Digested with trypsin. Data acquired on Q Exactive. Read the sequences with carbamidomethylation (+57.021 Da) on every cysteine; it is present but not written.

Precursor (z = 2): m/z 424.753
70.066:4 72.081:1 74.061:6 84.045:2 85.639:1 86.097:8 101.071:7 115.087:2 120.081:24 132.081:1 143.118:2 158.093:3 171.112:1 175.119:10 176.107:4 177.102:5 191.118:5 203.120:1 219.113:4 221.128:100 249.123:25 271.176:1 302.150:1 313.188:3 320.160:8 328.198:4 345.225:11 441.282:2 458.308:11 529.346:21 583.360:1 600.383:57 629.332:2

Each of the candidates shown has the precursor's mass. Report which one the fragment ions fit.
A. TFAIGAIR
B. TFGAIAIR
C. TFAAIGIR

Option C. The number of matched b and y ions is 5 for A, 3 for B and 7 for C.

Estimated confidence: 99%
Interpreted peaks: y1 +R (175.119); y3 +GI (345.225); y4 +I (458.308); y5 +A (529.346); y6 +A (600.383); b2 +TF (249.123); b3 +A (320.160); y1-17 (158.093); y2-17 (271.176); y3-17 (328.198); y4-17 (441.282); y6-17 (583.360); b3-18 (302.150); a1 (74.061); a2 (221.128); int(IG-28) (143.118); int(IG) (171.112); int(FA-28) (191.118); int(FA) (219.113); int(AAIG) (313.188); immonium L/I (86.097); immonium F (120.081)